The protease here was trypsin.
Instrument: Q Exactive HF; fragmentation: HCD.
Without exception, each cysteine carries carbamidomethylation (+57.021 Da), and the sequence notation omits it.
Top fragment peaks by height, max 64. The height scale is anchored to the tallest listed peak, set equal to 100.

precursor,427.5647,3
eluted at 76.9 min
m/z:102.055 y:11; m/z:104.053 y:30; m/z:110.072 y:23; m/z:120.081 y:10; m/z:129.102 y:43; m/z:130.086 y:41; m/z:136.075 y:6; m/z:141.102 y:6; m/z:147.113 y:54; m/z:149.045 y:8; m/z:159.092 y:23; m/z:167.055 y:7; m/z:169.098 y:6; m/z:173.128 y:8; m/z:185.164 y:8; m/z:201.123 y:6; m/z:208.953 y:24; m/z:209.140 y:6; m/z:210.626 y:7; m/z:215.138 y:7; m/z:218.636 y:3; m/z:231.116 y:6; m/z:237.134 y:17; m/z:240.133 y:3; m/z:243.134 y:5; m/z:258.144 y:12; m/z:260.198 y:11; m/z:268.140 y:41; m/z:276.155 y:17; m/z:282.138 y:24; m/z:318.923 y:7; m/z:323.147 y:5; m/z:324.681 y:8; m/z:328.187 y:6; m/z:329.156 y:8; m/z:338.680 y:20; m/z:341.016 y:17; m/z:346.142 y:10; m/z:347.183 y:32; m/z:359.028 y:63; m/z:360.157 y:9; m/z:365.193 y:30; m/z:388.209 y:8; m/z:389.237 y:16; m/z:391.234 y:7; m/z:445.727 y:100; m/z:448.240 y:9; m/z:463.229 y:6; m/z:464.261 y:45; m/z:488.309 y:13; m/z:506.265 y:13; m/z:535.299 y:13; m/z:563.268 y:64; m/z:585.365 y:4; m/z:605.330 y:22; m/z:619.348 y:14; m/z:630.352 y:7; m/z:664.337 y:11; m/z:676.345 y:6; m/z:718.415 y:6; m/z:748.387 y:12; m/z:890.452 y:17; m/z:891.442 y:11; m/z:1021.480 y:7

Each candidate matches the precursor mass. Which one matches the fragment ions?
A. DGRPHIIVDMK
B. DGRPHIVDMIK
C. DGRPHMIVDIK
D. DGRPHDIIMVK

B, i.e. DGRPHIVDMIK. Matched b and y ions by option: 8 for A, 15 for B, 7 for C and 5 for D.

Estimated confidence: very strong
Fragment ions: y1+ (147.113); y2+ (260.198); y3+ (391.234); y4+ (506.265); y5+ (605.330); y6+ (718.415); b3+ (329.156); b5+ (563.268); b5++ (282.138); b6+ (676.345); b6++ (338.680); b7++ (388.209); b8+ (890.452); b8++ (445.727); b9+ (1021.480); y1-H2O+ (129.102); y1-NH3+ (130.086); internal IVD (328.187); internal VDM (346.142); internal DMI (360.157); internal GRPH (448.240); immonium M (104.053); immonium H (110.072)
Further peaks fit a co-eluting peptide: HVQVAEMVIEK, charge 3, m/z 428.23; its peaks: b2+ (237.134); y2+ (276.155); b3+ (365.193); y3+ (389.237); b4+ (464.261); y4+ (488.309); b5+ (535.299); y5+ (619.348); b6+ (664.337); y6+ (748.387)